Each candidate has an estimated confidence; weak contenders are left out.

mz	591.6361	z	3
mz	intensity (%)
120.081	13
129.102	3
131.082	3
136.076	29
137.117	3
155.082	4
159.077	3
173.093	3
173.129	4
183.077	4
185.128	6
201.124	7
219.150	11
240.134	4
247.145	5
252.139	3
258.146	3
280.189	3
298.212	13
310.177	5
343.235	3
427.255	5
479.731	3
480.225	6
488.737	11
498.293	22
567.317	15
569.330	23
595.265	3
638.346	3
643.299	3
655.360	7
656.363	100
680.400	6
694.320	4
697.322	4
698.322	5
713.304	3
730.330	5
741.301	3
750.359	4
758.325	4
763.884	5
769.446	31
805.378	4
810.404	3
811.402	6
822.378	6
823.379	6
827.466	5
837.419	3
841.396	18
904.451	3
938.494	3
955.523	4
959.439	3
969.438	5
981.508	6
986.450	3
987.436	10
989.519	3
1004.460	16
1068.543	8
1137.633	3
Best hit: VFDK[Label:13C(6)15N(2)]DGNGYISAAELR[Label:13C(6)15N(4)] (prob. 99%)
Modifications: a heavy SILAC label on K4 and a heavy SILAC label on R16
Matched intensity: 65%
Cleavages seen: 10 of 15
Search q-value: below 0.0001
Protein match: Calmodulin-1 (CALM1, P0DP23)
Measured neutral mass: 1771.886 Da
Peak identities: y1+ +R[Label:13C(6)15N(4)] = 185.128 | y2+ +L = 298.212 | y3+ +E = 427.255 | y4+ +A = 498.293 | y5+ +A = 569.330 | y6+ +S = 656.363 | y7+ +I = 769.446 | y14++ = 763.884 | y15++ +F = 837.419 | b2+ +VF = 247.145 | b8+ = 841.396 | b9+ +Y = 1004.460 | y6-H2O+ = 638.346 | b8-H2O+ = 823.379 | b9-H2O+ = 986.450 | b9-NH3+ = 987.436 | a2+ = 219.150 | int. SA-CO = 131.082 | int. SA = 159.077 | int. IS-CO = 173.129 | int. IS = 201.124 | imm(F) = 120.081 | imm(Y) = 136.076

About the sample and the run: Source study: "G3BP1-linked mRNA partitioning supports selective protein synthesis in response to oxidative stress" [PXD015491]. Sample species: Homo sapiens. The sample: strain: PC-3; material: cells; extract: streptavidin pull-down of APEX-biotinylated proteins; silac mix: light empty-vector APEX control and heavy APEX-G3BP1. Protein digestion was performed with trypsin. Which instrument and fragmentation? Orbitrap Fusion Lumos and HCD.